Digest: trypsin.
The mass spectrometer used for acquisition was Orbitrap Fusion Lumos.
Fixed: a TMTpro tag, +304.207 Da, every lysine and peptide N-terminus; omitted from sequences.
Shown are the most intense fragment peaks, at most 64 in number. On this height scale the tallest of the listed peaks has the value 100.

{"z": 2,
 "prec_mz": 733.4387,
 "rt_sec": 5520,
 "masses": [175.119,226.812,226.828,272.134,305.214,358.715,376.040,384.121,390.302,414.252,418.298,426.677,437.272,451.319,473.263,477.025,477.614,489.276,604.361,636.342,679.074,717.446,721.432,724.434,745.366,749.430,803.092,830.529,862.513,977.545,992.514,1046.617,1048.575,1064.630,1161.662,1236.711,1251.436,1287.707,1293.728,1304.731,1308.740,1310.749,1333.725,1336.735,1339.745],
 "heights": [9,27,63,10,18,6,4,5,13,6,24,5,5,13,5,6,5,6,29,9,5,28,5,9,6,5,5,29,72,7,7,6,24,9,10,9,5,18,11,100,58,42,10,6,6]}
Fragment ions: 175.12: y(1); 489.28: y(4); 636.34: y(5); 749.43: y(6); 862.51: y(7); 977.55: y(8); 1048.58: y(9); 418.30: b(1); 604.36: b(3); 717.45: b(4); 830.53: b(5); 1064.63: b(7); 272.13: y(2)-NH3; 1046.62: b(7)-H2O; 390.30: a(1); 724.43: precursor-H2O++; 305.21: tag ion
Peptide candidates:
#1 IADLLFSLNR, probability 0.99
PTMs: only the fixed ones
Elemental formula: C61[13C]7H113N15[15N]2O18
Calculated monoisotopic mass: 1464.8625 Da
Bonds covered: 8 of 9
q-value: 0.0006
Order taken from the database: L8-N9